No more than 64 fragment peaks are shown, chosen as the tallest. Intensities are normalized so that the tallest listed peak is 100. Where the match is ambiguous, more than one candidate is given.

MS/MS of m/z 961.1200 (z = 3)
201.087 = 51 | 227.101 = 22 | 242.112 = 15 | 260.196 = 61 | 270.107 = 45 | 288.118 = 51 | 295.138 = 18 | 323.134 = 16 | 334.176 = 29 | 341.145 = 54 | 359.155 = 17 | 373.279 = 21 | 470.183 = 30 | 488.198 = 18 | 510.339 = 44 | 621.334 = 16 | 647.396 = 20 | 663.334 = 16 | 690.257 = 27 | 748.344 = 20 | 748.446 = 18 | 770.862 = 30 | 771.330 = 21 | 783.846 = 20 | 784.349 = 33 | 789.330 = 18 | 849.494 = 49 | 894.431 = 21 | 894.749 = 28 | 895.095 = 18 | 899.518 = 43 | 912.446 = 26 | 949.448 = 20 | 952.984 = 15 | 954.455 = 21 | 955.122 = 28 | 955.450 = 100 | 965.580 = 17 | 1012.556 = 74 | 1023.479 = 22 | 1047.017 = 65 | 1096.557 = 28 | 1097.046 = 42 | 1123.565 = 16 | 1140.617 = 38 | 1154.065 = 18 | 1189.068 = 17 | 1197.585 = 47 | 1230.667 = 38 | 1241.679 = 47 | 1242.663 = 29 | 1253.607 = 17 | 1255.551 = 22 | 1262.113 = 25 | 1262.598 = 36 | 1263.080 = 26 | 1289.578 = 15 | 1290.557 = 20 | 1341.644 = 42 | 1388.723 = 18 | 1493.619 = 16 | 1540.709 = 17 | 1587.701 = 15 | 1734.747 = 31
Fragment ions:
m/z 260.196: y2 +LK
m/z 373.279: y3 +I
m/z 510.339: y4 +H
m/z 647.396: y5 +H
m/z 748.446: y6 +T
m/z 849.494: y7 +T
m/z 1012.556: y8 +Y
m/z 1140.617: y9 +Q
m/z 621.334: y10^2 +T
m/z 1388.723: y11 +F
m/z 954.455: y16^2
m/z 1047.017: y18^2 +GK
m/z 1096.557: y19^2 +V
m/z 1154.065: y20^2 +D
m/z 1197.585: y21^2 +S
m/z 1262.113: y22^2 +E
m/z 894.431: y24^3 +SA
m/z 201.087: b2 +EA
m/z 288.118: b3 +S
m/z 359.155: b4 +A
m/z 488.198: b5 +E
m/z 690.257: b7 +SD
m/z 789.330: b8 +V
m/z 1493.619: b15
m/z 1189.068: y21-17^2
m/z 270.107: b3-18
m/z 341.145: b4-18
m/z 470.183: b5-18
m/z 955.122: precursor-18^3
m/z 955.450: precursor-17^3
Match: EASAESDVGKSSESEFTQYTTHHILK
Probability: 99%
Modifications: none
Molecular formula: C123H189N33O47
Calculated monoisotopic mass: 2880.3414 Da
Backbone bonds with an ion: 18 of 25

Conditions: The study's record names Homo sapiens and Mus musculus. For digestion, trypsin was used. Tandem mass spectra were obtained on Q Exactive.